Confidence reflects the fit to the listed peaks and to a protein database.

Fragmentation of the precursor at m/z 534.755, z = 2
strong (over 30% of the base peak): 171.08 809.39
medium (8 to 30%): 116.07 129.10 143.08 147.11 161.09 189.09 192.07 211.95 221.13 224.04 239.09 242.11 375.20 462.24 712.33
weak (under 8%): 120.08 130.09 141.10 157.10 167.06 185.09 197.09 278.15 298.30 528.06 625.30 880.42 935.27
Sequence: STAPSYSPMK
ID confidence: almost certain
Chemical formula: C46H73N11O16S
Theoretical neutral mass: 1067.4957 Da
Explained intensity: 68%
Backbone bonds with an ion: 8 of 9
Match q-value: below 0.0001
Protein match: DNA mismatch repair protein MutL (mutL, P49850)
Observed mass: 1067.495 Da
Order taken from the database: S1-T2
Peak labels: 129.10 (y1-H2O); 130.09 (y1-NH3); 147.11 (y1); 157.10 (PS-CO internal); 161.09 (a2); 171.08 (b2-H2O); 185.09 (PS internal); 189.09 (b2); 242.11 (b3-H2O); 278.15 (y2); 375.20 (y3); 462.24 (y4); 625.30 (y5); 712.33 (y6); 809.39 (y7); 880.42 (y8)

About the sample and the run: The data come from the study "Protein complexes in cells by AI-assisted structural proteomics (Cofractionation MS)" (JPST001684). The sample was sourced from Bacillus subtilis subsp. subtilis str. 168. Conditions of this sample: strain: 168. Proteins were subjected to digestion with trypsin. Recorded on Q Exactive.